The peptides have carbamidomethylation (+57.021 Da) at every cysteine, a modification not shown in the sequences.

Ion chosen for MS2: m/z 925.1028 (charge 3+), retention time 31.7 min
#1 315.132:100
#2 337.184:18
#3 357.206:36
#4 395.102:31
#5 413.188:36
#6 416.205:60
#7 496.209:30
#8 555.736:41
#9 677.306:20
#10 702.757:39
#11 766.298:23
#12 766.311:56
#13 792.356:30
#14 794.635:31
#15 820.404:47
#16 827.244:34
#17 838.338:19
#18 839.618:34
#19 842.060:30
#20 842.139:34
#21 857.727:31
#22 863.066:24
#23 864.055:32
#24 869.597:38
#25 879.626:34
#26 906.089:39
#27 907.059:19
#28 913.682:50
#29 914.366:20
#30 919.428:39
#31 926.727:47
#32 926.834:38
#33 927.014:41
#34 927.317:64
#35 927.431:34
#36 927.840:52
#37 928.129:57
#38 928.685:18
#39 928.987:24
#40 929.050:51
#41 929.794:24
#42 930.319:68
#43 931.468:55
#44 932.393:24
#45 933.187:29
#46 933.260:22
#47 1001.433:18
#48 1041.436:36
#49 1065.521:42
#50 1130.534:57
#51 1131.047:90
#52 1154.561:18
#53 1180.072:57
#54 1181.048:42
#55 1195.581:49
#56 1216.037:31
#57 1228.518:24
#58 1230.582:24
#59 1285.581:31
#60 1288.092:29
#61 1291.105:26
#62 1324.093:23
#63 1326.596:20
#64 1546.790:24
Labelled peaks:
1546.790  y14+
1130.534  y20++
820.404  y22+++ +AQ
315.132  b3+ +GEQ
766.311  b7+
1041.436  b9+ +FQ
1065.521  b19++
1285.581  b23++
496.209  b5-H2O+
555.736  b10-H2O++
919.428  parent-NH3+++
Proposed peptide: GEQAQDHFQSVASQSYRPLEVPDGK (prob. 0.90)
Mods: none | Formula: C119H181N35O42 | Calculated mass: 2772.3103 Da | Error: -8.6 ppm | Explained intensity: 21% | Bond coverage: 7 of 24 | Precursor neutral mass: 2772.287 Da | Order not fixed by the main ion series: G1-Q3, A4-Q5, D6-H7, F8-Q9, S10-V11, A12-L19, E20-D23, G24-K25

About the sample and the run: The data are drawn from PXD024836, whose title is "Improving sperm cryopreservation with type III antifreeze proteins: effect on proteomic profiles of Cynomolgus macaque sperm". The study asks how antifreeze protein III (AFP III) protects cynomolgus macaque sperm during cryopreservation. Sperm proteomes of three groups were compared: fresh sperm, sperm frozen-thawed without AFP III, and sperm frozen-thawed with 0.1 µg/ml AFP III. Recorded for this sample: organism: Macaca fascicularis; material: sperm. The proteins underwent trypsin digestion. Measurements were performed with timsTOF Pro as the instrument.